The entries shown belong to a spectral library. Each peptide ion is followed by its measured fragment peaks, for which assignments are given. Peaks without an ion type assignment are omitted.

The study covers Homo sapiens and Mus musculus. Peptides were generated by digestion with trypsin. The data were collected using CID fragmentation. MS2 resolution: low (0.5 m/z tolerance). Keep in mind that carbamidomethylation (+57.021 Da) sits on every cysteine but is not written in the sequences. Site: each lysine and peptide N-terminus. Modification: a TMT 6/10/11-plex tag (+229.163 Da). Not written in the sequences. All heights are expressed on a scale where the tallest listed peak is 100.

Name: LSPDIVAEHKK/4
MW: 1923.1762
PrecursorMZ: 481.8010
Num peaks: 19
357.71 12 y5^3
367.17 12 y2^2
376.29 7 y1
378.33 7 b5^2
390.77 13 y6^3
430.48 4 b2
435.75 25 y3^2
463.64 10 b7^2
500.36 28 y4^2
517.11 13 b10^3
535.89 100 y5^2
585.31 24 y6^2
596.36 4 b9^2
642.37 34 b4
643.35 2 b4 13C
755.53 32 b5
756.67 6 b5 13C
854.51 7 b6
855.66 1 b6 13C
Match probability: 99%

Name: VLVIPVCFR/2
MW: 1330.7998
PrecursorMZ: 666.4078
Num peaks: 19
301.24 15 a1
305.14 5 y2-NH3
329.32 69 b1
339.55 14 y5^2
414.28 4 a2
442.33 53 b2
482.09 4 y3
513.41 7 a3
541.27 70 b3
581.20 6 y4
654.45 100 b4
678.30 66 y5
751.49 7 b5
791.35 49 y6
792.31 6 y6 13C
890.32 29 y7
891.12 17 y7 13C
1003.64 98 y8
1157.75 19 b8
Match probability: 99%

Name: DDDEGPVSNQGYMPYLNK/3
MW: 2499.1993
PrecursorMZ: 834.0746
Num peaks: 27
359.29 10 y1-NH3
432.16 21 a2 or y5^2
490.33 22 y2
497.92 15 y6^2
603.45 13 y3
643.84 21 b10^2
663.27 10 b11-H2O^2 or y9-NH3^2
671.85 10 y9^2
672.59 24 b11^2
704.30 6 b4
745.32 18 b12-H2O^2 or b12-NH3^2
754.04 54 b12^2
761.30 8 b5
772.76 14 y11^2
819.45 35 b13^2
846.50 5 y5-NH3
863.48 100 y5
864.64 9 y5 13C
949.49 10 b15^2
957.46 45 b7
958.29 8 b7 13C
994.49 28 y6
1006.02 17 b16^2
1214.52 8 y8
1506.66 7 b12
1637.81 15 b13
1638.73 11 b13 13C
Match probability: 99%

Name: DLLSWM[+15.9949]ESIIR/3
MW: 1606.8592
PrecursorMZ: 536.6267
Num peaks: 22
175.12 14 y1
288.20 36 y2
309.55 9 y5^2
382.74 27 y6^2
401.23 26 y3
413.68 19 b5-H2O^2
475.91 81 y7^2
487.22 40 b6-H2O^2
496.33 48 b6^2
519.32 34 y8^2
530.68 62 prec-H2O^3
560.76 20 b7^2
571.44 40 b3
572.33 11 b3 13C
595.29 16 b8-H2O^2
604.13 41 b8^2
617.22 100 y5
658.32 35 b4
660.89 16 b9^2
717.36 22 b10^2
746.36 9 y6-H2O
844.39 48 b5
Match probability: 99%

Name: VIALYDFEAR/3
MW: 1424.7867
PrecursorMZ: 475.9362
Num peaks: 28
136.01 5 imm. Y
246.08 8 y2
261.76 5 y4^2
310.17 2 y5-H2O^2
313.96 11 b4^2
319.17 10 y5^2
375.24 18 y3
376.28 3 y3 13C
395.37 50 b5^2
400.86 52 y6^2
442.17 3 b2
452.84 12 b6^2
457.28 11 y7^2
513.44 37 b3
514.54 2 b3 13C
522.23 40 y4
523.39 4 y4 13C
526.20 10 b7^2
590.95 7 b8^2
619.20 2 y5-H2O
626.44 100 b4 or b9^2
637.30 53 y5
638.33 15 y5 13C
789.43 6 b5
800.28 16 y6
801.25 4 y6 13C
904.47 11 b6
905.29 2 b6 13C
Match probability: 99%